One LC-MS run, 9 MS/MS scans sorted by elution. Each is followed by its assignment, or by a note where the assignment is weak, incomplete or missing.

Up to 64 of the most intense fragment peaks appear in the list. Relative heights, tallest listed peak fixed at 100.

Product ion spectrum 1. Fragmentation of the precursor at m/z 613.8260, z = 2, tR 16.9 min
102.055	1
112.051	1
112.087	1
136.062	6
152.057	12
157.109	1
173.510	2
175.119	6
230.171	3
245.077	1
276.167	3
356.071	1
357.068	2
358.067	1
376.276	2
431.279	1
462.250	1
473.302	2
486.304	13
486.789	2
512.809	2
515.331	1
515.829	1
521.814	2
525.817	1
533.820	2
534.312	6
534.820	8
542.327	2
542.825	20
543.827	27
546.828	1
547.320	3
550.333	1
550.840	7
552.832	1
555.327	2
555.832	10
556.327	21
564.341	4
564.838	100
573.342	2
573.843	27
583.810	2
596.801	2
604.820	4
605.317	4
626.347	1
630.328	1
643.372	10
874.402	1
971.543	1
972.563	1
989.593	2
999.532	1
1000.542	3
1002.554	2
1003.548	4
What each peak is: 175.119 is y1 +R, 276.167 is y2 +T, 486.304 is y4 +PI, 473.302 is b2 +(tmt)-SR, 157.109 is y1-H2O, 555.327 is y5-H3PO4, 643.372 is b4-H3PO4, 564.838 is precursor-H3PO4++, 604.820 is precursor-H2O++, 605.317 is precursor-NH3++, 112.087 is immonium R-NH3, 230.171 is cleaved tag
Peptide: (tmt)-SRTS(ph)PITR
Certainty: 90%
Competing matches: (tmt)-SRT(ph)SPITR (prob. 5%)
Localization is not certain.
Elemental formula: C45[13C]4H89N15[15N]O18P
Calculated monoisotopic mass: 1225.6383 Da
Precursor mass error: -0.7 ppm
Protein's organism: Homo sapiens
Stretches of unproven order: S1-R2, T3-S4, P5-I6

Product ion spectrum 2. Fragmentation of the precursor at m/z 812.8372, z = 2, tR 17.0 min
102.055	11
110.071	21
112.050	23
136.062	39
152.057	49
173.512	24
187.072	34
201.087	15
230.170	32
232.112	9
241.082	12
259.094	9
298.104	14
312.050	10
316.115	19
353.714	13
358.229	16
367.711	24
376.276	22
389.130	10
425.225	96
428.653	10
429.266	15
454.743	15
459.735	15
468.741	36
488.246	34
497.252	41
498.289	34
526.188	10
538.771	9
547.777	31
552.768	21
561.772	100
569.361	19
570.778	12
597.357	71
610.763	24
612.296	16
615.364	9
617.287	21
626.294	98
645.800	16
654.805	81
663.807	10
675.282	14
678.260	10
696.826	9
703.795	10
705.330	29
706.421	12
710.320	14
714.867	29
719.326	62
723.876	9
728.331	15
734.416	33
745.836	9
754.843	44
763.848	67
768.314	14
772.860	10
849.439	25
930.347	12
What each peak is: 678.260 is y7, 930.347 is y9 +HD, 358.229 is b1 +(tmt)-Q, 429.266 is b2 +A, 610.763 is b9++, 675.282 is b10++ +E, 703.795 is b11++ +G, 768.314 is b12++ +E, 201.087 is y2-H2O, 498.289 is b3-H3PO4, 597.357 is b4-H3PO4, 734.416 is b5-H3PO4, 849.439 is b6-H3PO4, 425.225 is b6-H3PO4++, 468.741 is b7-H3PO4++, 497.252 is b8-H3PO4++, 561.772 is b9-H3PO4++, 626.294 is b10-H3PO4++, 654.805 is b11-H3PO4++, 719.326 is b12-H3PO4++, 763.848 is precursor-H3PO4++, 187.072 is internal-GE, 241.082 is internal-EE-H2O, 259.094 is internal-EE, 298.104 is internal-GEE-H2O, 316.115 is internal-GEE, 389.130 is internal-DSGE, 102.055 is immonium E, 110.071 is immonium H, 230.170 is cleaved tag
Peptide: (tmt)-QAS(ph)VHDSGEEGEA
Certainty: 99%
Elemental formula: C59[13C]4H99N17[15N]O30P
Calculated monoisotopic mass: 1623.6617 Da
Precursor mass error: -1.1 ppm
Protein's organism: Homo sapiens
Stretches of unproven order: S3-V4, H5-D6, S7-E9

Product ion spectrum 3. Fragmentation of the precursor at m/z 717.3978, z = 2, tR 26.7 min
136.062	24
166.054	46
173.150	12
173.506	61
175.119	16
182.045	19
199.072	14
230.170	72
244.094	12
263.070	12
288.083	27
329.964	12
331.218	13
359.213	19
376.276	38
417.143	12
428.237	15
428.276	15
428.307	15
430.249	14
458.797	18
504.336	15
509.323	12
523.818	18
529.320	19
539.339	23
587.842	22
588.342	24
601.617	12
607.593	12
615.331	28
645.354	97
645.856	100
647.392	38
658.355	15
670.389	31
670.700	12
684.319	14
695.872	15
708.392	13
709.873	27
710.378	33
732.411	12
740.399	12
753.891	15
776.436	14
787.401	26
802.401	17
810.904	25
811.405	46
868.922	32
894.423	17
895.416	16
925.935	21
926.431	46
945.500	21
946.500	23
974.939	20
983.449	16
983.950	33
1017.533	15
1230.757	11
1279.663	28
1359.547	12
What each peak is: 376.276 is y1 +K(tmt), 647.392 is y4 +PSS, 776.436 is y5 +E, 359.213 is b1 +(tmt)-E, 430.249 is b2 +A, 529.320 is b3 +V, 658.355 is b4 +E, 787.401 is b5 +E, 331.218 is a1, 708.392 is precursor-H2O++, 230.170 is cleaved tag
Peptide: (tmt)-EAVEEPSSK(tmt)
Certainty: 90%
Elemental formula: C56[13C]8H106N12[15N]2O22
Calculated monoisotopic mass: 1432.7815 Da
Precursor mass error: -0.3 ppm
Protein's organism: Homo sapiens
Stretches of unproven order: P6-S8

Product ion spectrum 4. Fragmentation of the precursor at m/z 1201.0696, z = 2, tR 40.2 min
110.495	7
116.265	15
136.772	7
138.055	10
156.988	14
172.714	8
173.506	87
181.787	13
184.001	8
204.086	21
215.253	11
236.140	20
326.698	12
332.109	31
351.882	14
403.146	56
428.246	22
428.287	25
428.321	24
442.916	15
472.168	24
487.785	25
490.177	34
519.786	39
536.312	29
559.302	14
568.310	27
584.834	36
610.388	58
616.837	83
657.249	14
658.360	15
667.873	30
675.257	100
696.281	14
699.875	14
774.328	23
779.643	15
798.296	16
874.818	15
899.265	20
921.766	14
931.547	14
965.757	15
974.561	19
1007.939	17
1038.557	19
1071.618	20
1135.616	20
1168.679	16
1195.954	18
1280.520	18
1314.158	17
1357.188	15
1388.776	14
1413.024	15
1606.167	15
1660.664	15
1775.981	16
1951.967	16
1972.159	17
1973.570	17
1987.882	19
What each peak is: 610.388 is y3 +PHK(tmt), 1038.557 is y7, 1135.616 is y8 +P, 332.109 is b3 +(ac)-SSD, 403.146 is b4 +A, 490.177 is b5 +S, 675.257 is b7 +QG, 774.328 is b8 +V, 974.561 is y7-CH4SO, 1071.618 is y8-CH4SO, 658.360 is y10-H3PO4++, 472.168 is b5-H2O, 657.249 is b7-H2O
Peptide: (ac)-SSDASQGVITT(ph)PPPPSM(ox)PHK(tmt)
Certainty: 85%
Competing matches: (ac)-SSDASQGVIT(ph)TPPPPSM(ox)PHK(tmt) (prob. 5%)
Localization is not certain.
Elemental formula: C97[13C]4H163N25[15N]O37PS
Calculated monoisotopic mass: 2400.1235 Da
Precursor mass error: +0.5 ppm
Protein's organism: Homo sapiens
Stretches of unproven order: S1-D3, Q6-G7, I9-P12, P14-M17, P18-K20

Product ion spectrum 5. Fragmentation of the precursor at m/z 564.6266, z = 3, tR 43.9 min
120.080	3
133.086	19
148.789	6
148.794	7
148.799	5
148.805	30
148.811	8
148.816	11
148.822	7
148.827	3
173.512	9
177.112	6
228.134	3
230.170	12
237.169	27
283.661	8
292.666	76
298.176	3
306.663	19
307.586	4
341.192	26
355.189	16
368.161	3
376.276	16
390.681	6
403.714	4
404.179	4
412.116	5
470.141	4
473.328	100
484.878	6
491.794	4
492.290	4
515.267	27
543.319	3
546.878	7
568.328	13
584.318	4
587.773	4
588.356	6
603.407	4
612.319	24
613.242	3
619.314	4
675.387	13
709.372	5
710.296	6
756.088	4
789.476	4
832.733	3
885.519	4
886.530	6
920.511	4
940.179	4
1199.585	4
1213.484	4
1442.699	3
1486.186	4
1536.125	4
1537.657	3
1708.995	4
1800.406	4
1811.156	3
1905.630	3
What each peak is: 376.276 is y1 +K(tmt), 473.328 is y2 +P, 237.169 is y2++, 588.356 is y3 +D, 675.387 is y4 +S, 885.519 is y6 +PL, 491.794 is y7++ +P, 613.242 is b3 +(tmt)-SES(ph), 710.296 is b4 +P, 515.267 is b3-H3PO4, 612.319 is b4-H3PO4, 709.372 is b5-H3PO4, 298.176 is internal-PLS, 230.170 is cleaved tag
Peptide: (tmt)-SES(ph)PPPLSDPK(tmt)
Certainty: 85%
Competing matches: (tmt)-S(ph)ESPPPLSDPK(tmt) (prob. 15%)
Localization is not certain.
Elemental formula: C66[13C]8H121N14[15N]2O26P
Calculated monoisotopic mass: 1690.8585 Da
Precursor mass error: -0.3 ppm
Protein's organism: Homo sapiens
Stretches of unproven order: S1-S3, P6-L7

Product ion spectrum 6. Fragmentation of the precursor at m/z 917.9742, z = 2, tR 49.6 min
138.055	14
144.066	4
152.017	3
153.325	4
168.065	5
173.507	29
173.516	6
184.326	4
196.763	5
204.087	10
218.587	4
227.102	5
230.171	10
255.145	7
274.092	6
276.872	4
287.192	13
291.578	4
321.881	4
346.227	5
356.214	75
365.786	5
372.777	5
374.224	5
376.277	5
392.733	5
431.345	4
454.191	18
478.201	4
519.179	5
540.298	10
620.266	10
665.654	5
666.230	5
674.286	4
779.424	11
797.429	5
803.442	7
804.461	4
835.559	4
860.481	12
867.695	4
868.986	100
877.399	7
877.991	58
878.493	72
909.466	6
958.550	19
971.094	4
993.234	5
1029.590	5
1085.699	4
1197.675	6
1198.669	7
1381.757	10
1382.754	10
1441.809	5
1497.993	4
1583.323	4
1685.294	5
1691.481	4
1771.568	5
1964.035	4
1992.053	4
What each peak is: 804.461 is y8, 958.550 is y10 +PG, 1029.590 is y11 +A, 1197.675 is y13 +PA, 1381.757 is y15 +PS, 287.192 is b1 +(tmt)-G, 454.191 is b2 +S(ph), 877.399 is b7, 255.145 is y2-NH3, 356.214 is b2-H3PO4, 540.298 is b4-H3PO4, 620.266 is b4-H2O, 779.424 is b7-H3PO4, 868.986 is precursor-H3PO4++, 909.466 is precursor-NH3++, 230.171 is cleaved tag, 1198.669 is y13 M+1, 1382.754 is y15 M+1
Peptide: (tmt)-GS(ph)PSPAAPGPPAGPLPR
Certainty: 90%
Elemental formula: C76[13C]4H129N21[15N]O25P
Calculated monoisotopic mass: 1833.9341 Da
Precursor mass error: -0.2 ppm
Protein's organism: Homo sapiens
Stretches of unproven order: P3-S4, P5-A6, P8-G9, P10-R17

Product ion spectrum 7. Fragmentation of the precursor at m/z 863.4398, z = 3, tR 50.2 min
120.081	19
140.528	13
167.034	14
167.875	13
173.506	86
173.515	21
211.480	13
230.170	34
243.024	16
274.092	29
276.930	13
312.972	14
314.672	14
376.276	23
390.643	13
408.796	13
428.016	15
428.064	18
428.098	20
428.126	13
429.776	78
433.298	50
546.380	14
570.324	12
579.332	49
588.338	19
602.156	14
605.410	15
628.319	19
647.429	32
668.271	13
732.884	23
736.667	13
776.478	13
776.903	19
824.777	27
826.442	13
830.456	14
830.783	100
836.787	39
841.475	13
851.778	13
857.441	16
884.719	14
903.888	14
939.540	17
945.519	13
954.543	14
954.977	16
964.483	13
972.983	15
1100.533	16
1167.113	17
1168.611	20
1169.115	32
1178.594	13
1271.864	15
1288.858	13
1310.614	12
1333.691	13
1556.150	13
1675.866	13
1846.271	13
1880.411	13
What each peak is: 376.276 is y1 +K(tmt), 433.298 is y2 +G, 546.380 is y3 +I, 647.429 is y4 +T, 776.478 is y5 +E, 939.540 is y6 +Y, 1333.691 is y10, 628.319 is b7++, 429.776 is b4-H3PO4++, 579.332 is b7-H3PO4++, 732.884 is b10-H3PO4++, 972.983 is b14-H3PO4++, 830.783 is precursor-H3PO4+++, 857.441 is precursor-H2O+++, 230.170 is cleaved tag
Peptide: (tmt)-TTK(tmt)S(ph)PSDSGYSYETIGK(tmt)
Certainty: 85%
Competing matches: (tmt)-T(ph)TK(tmt)SPSDSGYSYETIGK(tmt) (prob. 10%)
Localization is not certain.
Elemental formula: C102[13C]12H182N22[15N]3O40P
Calculated monoisotopic mass: 2587.3027 Da
Precursor mass error: -2.0 ppm
Protein's organism: Homo sapiens
Stretches of unproven order: T1-D7, S8-S11

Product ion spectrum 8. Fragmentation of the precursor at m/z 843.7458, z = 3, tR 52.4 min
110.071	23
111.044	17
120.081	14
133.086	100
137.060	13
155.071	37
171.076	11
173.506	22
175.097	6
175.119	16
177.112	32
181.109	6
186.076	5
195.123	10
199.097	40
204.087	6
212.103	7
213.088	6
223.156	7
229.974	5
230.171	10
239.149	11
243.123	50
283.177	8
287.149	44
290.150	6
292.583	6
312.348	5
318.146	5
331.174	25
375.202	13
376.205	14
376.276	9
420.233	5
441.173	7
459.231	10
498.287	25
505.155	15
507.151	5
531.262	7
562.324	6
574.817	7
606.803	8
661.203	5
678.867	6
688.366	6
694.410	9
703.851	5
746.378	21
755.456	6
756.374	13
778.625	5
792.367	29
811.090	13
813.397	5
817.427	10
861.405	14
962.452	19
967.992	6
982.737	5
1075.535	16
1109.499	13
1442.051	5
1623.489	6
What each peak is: 175.119 is y1 +R, 746.378 is y7, 861.405 is y8 +D, 962.452 is y9 +T, 1075.535 is y10 +L, 606.803 is y11++ +H, 498.287 is b3-H3PO4, 694.410 is b5-H3PO4, 678.867 is b12-H3PO4++, 811.090 is precursor-H3PO4+++, 110.071 is immonium H, 230.171 is cleaved tag
Peptide: (tmt)-AQS(ph)PVSGPNVAHLTDGATLNDR
Certainty: 90%
Elemental formula: C100[13C]4H171N31[15N]O39P
Calculated monoisotopic mass: 2528.2223 Da
Precursor mass error: -2.7 ppm
Protein's organism: Homo sapiens
Stretches of unproven order: A1-A11, G16-D21

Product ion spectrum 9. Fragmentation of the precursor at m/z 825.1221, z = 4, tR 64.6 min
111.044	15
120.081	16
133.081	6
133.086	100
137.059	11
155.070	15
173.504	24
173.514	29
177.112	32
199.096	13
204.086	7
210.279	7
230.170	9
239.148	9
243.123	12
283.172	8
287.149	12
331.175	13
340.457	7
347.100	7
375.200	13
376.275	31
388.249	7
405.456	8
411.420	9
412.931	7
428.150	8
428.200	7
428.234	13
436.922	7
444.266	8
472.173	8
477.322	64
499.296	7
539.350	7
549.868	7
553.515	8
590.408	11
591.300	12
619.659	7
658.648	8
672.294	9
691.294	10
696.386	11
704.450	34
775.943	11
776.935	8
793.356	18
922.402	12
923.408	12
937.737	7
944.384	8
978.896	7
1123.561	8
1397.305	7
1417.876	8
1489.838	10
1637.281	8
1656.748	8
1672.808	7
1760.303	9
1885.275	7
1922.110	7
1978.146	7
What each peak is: 376.275 is y1 +K(tmt), 477.322 is y2 +T, 590.408 is y3 +I, 704.450 is y4 +N, 696.386 is y10++, 444.266 is b2 +(tmt)-DV, 591.300 is b3 +M(ox), 793.356 is b5 +SD, 922.402 is b6 +E, 120.081 is immonium F, 230.170 is cleaved tag, 923.408 is b6 M+1
Peptide: (tmt)-DVM(ox)SDETNNEETES(ph)PSQEFVNITK(tmt)
Certainty: 70%
Competing matches: (tmt)-DVM(ox)SDETNNEET(ph)ESPSQEFVNITK(tmt) (prob. 10%); (tmt)-DVM(ox)SDET(ph)NNEETESPSQEFVNITK(tmt) (prob. 10%); something unlisted (prob. 10%)
Localization is not certain.
Protein's organism: Homo sapiens

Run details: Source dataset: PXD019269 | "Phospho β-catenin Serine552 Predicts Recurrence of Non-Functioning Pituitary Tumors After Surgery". The sample was taken from Homo sapiens. The sample: material: pituitary tumour tissue; clinical group: non-functioning pituitary tumour; extract: TiO2 phosphopeptide enrichment; tmt channels: non-invasive/non-recurrent (126), invasive (127, 129), recurrent (130); fraction: bRPLC fraction 7. Cleavage enzyme: trypsin. Fragmentation by HCD; spectra measured on LTQ Orbitrap.